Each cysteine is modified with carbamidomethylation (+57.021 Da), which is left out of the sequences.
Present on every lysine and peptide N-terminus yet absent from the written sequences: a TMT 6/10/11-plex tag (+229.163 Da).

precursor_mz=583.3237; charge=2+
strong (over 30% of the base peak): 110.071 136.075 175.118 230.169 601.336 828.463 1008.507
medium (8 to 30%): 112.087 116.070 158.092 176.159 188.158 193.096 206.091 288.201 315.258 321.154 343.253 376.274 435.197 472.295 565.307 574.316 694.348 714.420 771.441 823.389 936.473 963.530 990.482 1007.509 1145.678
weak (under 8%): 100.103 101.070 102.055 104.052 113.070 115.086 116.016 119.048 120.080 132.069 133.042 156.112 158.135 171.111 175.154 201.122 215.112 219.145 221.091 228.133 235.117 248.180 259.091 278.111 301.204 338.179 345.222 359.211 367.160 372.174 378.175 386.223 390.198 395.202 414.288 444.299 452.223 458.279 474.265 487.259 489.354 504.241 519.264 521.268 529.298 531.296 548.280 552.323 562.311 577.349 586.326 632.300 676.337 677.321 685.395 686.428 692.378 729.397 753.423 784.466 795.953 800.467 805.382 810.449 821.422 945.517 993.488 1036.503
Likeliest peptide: LEELGGYR (firm)
Modifications: only the fixed ones
Chemical formula: C49[13C]4H85N12[15N]O16
Mass error: -1.1 ppm
Matched intensity: 59%
Cleavages seen: 7 of 7
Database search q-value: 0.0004
Source protein: NADPH--cytochrome P450 reductase (NEMVEDRAFT_v1g187451, A7SA55)
Precursor neutral mass: 1164.633 Da
Order taken from the database: none
Annotated peaks:
175.12  y1+
338.18  y2+
395.20  y3+
452.22  y4+
565.31  y5+
694.35  y6+
823.39  y7+
343.25  b1+
472.30  b2+
601.34  b3+
714.42  b4+
771.44  b5+
828.46  b6+
158.09  y1-NH3+
321.15  y2-NH3+
378.18  y3-NH3+
435.20  y4-NH3+
548.28  y5-NH3+
676.34  y6-H2O+
677.32  y6-NH3+
805.38  y7-H2O+
753.42  b5-H2O+
810.45  b6-H2O+
315.26  a1+
444.30  a2+
686.43  a4+
800.47  a6+
574.32  prec-H2O++
171.11  internal LG
193.10  internal GY-CO
221.09  internal GY
228.13  internal LGG
259.09  internal EE
278.11  internal GGY
372.17  internal EEL
102.06  immonium E
112.09  immonium R-NH3
136.08  immonium Y
230.17  intact tag

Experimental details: The specimen is from Nematostella vectensis. Sample conditions: material: decellularized mesoglea (extracellular matrix). Protease: trypsin. Acquired on Q Exactive.